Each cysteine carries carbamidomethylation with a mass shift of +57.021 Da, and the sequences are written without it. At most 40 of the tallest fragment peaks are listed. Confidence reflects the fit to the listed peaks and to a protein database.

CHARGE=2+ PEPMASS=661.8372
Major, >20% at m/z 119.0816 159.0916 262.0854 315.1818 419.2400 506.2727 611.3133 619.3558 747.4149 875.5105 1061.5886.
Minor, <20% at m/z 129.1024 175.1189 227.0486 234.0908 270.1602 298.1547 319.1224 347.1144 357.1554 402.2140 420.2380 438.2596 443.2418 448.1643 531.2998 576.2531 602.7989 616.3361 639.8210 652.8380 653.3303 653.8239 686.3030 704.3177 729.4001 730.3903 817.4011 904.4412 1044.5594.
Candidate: TCWKQLSPFR - confident
Elemental formula: C60H91N17O15S
Calculated monoisotopic mass: 1321.6601 Da
Precursor mass error: -0.2 ppm
Matched intensity: 85%
Backbone bonds with an ion: 8 of 9
Measured neutral mass: 1321.660 Da
Order not fixed by the main ion series: P8-F9
Annotation: 175.1189 (y1+ +R), 419.2400 (y3+ +PF), 506.2727 (y4+ +S), 619.3558 (y5+ +L), 747.4149 (y6+ +Q), 875.5105 (y7+ +K), 438.2596 (y7++), 1061.5886 (y8+ +W), 531.2998 (y8++), 611.3133 (y9++ +C), 262.0854 (b2+ +TC), 448.1643 (b3+ +W), 704.3177 (b5+ +KQ), 817.4011 (b6+ +L), 904.4412 (b7+ +S), 402.2140 (y3-NH3+), 729.4001 (y6-H2O+), 730.3903 (y6-NH3+), 1044.5594 (y8-NH3+), 602.7989 (y9-NH3++), 686.3030 (b5-H2O+), 234.0908 (a2+), 652.8380 (precursor-H2O++), 653.3303 (precursor-NH3++), 315.1818 (int WK), 319.1224 (int CW-CO), 347.1144 (int CW), 443.2418 (int WKQ), 159.0916 (imm. W)

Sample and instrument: Conditions of this sample: run type: standard. Tandem mass spectra were obtained by HCD. Material: synthetic peptides.